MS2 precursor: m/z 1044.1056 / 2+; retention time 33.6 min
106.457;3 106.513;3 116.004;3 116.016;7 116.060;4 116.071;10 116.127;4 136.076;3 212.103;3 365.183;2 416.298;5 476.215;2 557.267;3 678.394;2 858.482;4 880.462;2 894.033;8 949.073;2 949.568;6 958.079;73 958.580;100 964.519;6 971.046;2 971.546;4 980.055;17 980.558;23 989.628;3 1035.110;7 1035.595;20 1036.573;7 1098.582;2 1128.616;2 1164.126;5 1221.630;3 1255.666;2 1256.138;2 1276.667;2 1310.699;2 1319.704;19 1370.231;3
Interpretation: GDLRDVLLSENRFKLLAK - 60%
Peak assignments:
ion	m/z
y8	989.628
y16^2	958.079
b5	557.267
b10	1098.582
b17^2	971.046
y16-H2O^2	949.073
y16-NH3^2	949.568
prec-NH3^2	1035.595
y16^2 iso1	958.580
b17^2 iso1	971.546

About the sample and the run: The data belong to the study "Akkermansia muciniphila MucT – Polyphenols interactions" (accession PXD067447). organism=Akkermansia muciniphila ATCC BAA-835. Conditions of this sample: strain: MucT (ATCC BAA-835); material: cells; medium: basal medium; treatment: vehicle control; time: 12 h. enzyme=trypsin. The measurements used Orbitrap Exploris 480 as the mass spectrometer and HCD for fragmentation.